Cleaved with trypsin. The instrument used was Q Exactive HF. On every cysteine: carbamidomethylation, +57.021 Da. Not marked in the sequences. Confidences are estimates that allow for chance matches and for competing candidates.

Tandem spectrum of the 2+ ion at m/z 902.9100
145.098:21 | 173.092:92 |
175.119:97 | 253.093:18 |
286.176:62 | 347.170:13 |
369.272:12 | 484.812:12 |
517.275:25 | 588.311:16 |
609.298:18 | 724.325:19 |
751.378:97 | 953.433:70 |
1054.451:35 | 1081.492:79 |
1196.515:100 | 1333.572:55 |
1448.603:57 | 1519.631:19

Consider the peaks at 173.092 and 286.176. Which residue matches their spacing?
A gap of 113.084 fits leucine or isoleucine (L/I), residue mass 113.084.

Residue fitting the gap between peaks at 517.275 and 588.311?
A gap of 71.036 fits alanine (A), residue mass 71.037.

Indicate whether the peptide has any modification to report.
None.

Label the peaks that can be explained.
145.10 (a(2)); 173.09 (b(2)); 175.12 (y(1)); 253.09 (DH internal); 286.18 (b(3)); 347.17 (y(3)); 517.28 (y(5)); 588.31 (y(6)); 609.30 (b(6)); 724.33 (b(7)); 751.38 (y(7)); 953.43 (y(9)); 1054.45 (b(10)); 1081.49 (y(10)); 1196.52 (y(11)); 1333.57 (y(12)); 1448.60 (y(13)); 1519.63 (y(14))

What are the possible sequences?
1. TALADHDQSDYAGLGDR: very high, 99%

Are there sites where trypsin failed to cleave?
No missed sites.

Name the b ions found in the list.
b2, b3, b6, b7 and b10.